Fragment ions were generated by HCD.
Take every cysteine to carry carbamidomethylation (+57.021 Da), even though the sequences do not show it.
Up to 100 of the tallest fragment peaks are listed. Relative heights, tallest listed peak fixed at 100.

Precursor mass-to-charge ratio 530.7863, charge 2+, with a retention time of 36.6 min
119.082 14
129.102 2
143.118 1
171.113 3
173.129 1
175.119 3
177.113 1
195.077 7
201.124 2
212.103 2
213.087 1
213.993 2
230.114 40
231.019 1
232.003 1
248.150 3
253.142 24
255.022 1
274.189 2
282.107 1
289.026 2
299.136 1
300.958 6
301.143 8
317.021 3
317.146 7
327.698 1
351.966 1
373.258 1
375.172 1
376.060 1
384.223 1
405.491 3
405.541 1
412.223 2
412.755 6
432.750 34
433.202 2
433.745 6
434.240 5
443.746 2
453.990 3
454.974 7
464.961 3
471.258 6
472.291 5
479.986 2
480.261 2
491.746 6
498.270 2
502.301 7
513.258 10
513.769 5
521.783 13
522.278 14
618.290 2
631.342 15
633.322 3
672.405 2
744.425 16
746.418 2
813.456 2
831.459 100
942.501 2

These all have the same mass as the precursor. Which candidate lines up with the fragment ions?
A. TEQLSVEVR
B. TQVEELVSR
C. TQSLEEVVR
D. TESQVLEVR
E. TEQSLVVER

C

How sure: 99%
Assignments:
173.129 int. SL-CO
175.119 y1
201.124 int. SL
212.103 b2-H2O
213.087 b2-NH3
230.114 b2
274.189 y2
299.136 b3-H2O
317.146 b3
373.258 y3
412.223 b4-H2O
471.258 y8-H2O²⁺
480.261 y8²⁺
502.301 y4
521.783 parent-H2O²⁺
522.278 parent-NH3²⁺
631.342 y5
744.425 y6
813.456 y7-H2O
831.459 y7